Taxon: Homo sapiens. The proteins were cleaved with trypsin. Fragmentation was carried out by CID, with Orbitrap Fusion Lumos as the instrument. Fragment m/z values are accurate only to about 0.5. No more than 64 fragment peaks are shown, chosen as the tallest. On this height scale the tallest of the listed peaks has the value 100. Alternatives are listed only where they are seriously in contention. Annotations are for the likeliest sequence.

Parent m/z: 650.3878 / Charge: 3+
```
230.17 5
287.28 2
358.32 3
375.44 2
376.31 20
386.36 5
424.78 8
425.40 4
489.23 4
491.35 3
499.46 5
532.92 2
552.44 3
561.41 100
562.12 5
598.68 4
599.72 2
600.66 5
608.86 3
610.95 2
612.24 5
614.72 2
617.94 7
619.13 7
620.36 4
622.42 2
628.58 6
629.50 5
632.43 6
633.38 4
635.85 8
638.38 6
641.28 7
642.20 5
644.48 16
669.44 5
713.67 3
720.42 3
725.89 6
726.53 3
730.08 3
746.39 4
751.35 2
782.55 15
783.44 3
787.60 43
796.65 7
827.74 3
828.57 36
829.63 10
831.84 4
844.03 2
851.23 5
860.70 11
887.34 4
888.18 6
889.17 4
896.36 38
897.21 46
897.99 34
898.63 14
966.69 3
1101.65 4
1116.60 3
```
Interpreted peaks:
376.31 → y1 +K(tmt)
491.35 → y2 +D
561.41 → y6++
669.44 → y8++ +TD
725.89 → y9++ +L
782.55 → y10++ +L
287.28 → b1 +(tmt)-G
386.36 → b2 +V
499.46 → b3 +L
828.57 → b6 +LTD
1101.65 → b9 +GSE
730.08 → b10++ +K(tmt)
787.60 → b11++ +D
644.48 → prec-H2O+++
829.63 → b6 iso1
Assignment: (tmt)-GVLLTDGSEK(tmt)DK(tmt)
ID confidence: very strong
Modifications: a TMT 6/10/11-plex tag on the N-terminus, a TMT 6/10/11-plex tag on K10 and a TMT 6/10/11-plex tag on K12
Precursor mass error: -1.7 ppm
Matched intensity: 45%
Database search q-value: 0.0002
Taxon: Homo sapiens
Neutral mass: 1948.142 Da